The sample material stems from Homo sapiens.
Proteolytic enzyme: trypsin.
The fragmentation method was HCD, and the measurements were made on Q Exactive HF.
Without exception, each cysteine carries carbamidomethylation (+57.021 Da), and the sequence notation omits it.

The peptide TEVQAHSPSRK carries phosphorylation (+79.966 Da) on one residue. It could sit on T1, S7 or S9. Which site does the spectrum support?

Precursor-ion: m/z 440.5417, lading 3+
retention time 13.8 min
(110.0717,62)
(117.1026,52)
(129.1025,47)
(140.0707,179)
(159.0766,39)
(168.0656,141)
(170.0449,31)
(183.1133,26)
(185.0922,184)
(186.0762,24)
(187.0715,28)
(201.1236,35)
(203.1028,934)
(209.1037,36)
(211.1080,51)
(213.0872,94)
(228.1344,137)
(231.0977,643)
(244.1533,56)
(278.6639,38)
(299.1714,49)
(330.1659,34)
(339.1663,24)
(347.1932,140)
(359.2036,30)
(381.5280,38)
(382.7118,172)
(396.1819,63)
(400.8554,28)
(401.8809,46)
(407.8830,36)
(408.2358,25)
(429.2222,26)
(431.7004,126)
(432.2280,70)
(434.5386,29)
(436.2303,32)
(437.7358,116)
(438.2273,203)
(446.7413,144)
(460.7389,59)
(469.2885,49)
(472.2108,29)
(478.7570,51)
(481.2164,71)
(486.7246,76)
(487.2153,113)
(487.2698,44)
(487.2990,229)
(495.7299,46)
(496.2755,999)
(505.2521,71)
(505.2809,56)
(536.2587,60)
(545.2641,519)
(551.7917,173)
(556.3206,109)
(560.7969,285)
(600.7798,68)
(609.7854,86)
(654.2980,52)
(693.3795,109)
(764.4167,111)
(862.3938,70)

Site assignment: S7 (TEVQAHS[Phospho]PSRK). The signal assigned to y4²⁺ at 244.1533 and y4 at 487.2990 is compatible with S7 and not with S9. Placement on S7 fits b2 at 231.0977, y7²⁺ at 431.7004 and y9²⁺ at 545.2641; placement on T1 does not.

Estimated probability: 0.99
Peak annotations: 110.0717 imm. H; 129.1025 y1-H2O; 185.0922 int PS; 203.1028 a2; 209.1037 int AH; 213.0872 b2-H2O; 228.1344 int VQ; 231.0977 b2; 244.1533 y4²⁺; 278.6639 y5-H3PO4²⁺; 299.1714 int VQA; 330.1659 b3; 347.1932 y6-H3PO4²⁺; 382.7118 y7-H3PO4²⁺; 396.1819 y6²⁺; 407.8830 prec-H3PO4³⁺; 431.7004 y7²⁺; 434.5386 prec-H2O³⁺; 436.2303 int VQAH; 446.7413 y8-H3PO4²⁺; 469.2885 y4-H2O; 486.7246 y8-H2O²⁺; 487.2153 y8-NH3²⁺; 487.2990 y4; 495.7299 y8²⁺; 496.2755 y9-H3PO4²⁺; 536.2587 y9-H2O²⁺; 545.2641 y9²⁺; 556.3206 y5-H3PO4; 560.7969 y10-H3PO4²⁺; 600.7798 y10-H2O²⁺; 609.7854 y10²⁺; 654.2980 y5; 693.3795 y6-H3PO4; 764.4167 y7-H3PO4; 862.3938 y7